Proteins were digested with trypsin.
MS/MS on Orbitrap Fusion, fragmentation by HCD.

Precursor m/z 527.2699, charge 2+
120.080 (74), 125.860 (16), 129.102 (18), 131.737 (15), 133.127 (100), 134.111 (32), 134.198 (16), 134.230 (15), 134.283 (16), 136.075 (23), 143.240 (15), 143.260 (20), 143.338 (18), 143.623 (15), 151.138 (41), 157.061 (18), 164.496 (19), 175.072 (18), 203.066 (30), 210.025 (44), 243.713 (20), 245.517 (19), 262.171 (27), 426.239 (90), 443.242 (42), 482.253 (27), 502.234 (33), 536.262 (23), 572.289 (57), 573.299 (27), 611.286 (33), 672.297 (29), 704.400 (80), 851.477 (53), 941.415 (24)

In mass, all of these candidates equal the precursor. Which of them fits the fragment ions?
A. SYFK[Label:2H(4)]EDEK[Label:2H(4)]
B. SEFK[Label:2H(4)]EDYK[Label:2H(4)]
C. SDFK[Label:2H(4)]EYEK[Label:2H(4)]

Answer C: SDFK[Label:2H(4)]EYEK[Label:2H(4)].

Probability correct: 0.99
Fragment matches: 151.138 -> y1; 443.242 -> y3; 572.289 -> y4; 704.400 -> y5; 851.477 -> y6; 426.239 -> y6 2+; 203.066 -> b2; 482.253 -> b4; 611.286 -> b5; 133.127 -> y1-H2O; 134.111 -> y1-NH3; 262.171 -> y2-H2O; 175.072 -> a2; 120.080 -> immonium F; 136.075 -> immonium Y